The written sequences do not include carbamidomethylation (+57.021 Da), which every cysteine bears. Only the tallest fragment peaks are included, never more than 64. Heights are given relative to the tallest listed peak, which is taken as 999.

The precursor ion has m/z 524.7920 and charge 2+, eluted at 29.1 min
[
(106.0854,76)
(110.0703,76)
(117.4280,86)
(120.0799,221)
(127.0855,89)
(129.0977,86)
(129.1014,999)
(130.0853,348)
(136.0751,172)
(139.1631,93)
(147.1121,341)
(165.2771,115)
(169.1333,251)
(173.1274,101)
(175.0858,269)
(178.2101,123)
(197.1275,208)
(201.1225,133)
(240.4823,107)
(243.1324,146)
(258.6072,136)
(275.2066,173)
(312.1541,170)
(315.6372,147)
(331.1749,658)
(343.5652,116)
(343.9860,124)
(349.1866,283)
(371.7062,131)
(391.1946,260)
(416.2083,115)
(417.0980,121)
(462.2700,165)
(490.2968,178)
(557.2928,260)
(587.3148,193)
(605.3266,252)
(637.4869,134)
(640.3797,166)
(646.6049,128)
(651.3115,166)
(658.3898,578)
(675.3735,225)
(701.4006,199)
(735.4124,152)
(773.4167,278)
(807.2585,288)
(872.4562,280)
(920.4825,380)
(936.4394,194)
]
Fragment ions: 147.1121 is y1 | 349.1866 is y2 | 462.2700 is y3 | 658.3898 is y5 | 773.4167 is y6 | 920.4825 is y7 | 391.1946 is b3 | 587.3148 is b5 | 129.1014 is y1-H2O | 130.0853 is y1-NH3 | 331.1749 is y2-H2O | 312.1541 is int(DPV) | 120.0799 is Imm-F
Suggested sequence: KFDPVLW(+15.99)K (very likely)
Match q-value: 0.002 | Protein: Multi antimicrobial extrusion protein MatE (Fjoh_1062, A5FL21) | Protein positions: 195-202 | Precursor neutral mass: 1047.569 Da

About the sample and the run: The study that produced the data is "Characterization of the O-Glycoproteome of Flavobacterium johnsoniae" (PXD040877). The biological source of the sample is Flavobacterium johnsoniae UW101. Conditions of this sample: strain: UW101; material: soluble fraction; extract: SDS-PAGE gel bands, trypsin digest. Digestion: trypsin. MS used: Orbitrap Fusion Lumos.